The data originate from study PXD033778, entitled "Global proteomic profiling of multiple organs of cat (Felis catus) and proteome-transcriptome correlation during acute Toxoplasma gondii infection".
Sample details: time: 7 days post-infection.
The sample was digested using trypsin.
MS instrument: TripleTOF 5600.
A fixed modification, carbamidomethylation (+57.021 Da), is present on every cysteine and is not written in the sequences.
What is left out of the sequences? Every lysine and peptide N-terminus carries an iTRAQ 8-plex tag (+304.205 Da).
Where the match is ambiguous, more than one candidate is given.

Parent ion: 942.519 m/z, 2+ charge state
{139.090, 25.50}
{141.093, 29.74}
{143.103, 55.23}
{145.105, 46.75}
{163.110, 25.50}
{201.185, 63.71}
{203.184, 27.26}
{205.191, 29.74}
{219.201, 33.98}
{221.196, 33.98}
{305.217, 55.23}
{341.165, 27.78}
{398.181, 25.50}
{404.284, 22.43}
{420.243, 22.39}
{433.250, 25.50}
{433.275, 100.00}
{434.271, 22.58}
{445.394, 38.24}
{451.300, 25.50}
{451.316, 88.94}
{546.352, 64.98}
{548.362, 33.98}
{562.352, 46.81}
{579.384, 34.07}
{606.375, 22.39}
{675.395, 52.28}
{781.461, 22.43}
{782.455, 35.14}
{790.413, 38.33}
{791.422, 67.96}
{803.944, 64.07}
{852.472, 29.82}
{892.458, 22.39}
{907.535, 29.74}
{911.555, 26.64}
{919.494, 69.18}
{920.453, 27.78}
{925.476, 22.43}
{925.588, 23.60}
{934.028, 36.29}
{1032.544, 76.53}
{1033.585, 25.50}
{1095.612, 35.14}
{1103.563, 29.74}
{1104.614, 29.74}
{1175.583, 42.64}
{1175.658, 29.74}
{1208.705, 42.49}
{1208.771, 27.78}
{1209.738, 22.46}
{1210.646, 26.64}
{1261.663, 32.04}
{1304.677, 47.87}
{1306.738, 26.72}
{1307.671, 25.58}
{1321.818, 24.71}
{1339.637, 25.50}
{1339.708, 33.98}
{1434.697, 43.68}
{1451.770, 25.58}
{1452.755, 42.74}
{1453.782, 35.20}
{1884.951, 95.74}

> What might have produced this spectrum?
QLEDELAAMQK
Match probability: 99%
Next best: none found

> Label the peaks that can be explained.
{"433.28": "b1", "451.32": "y1", "1032.54": "b6", "546.35": "b2", "675.40": "b3", "562.35": "y2-NH3", "790.41": "b4", "579.38": "y2", "1451.77": "y10", "781.46": "y4"}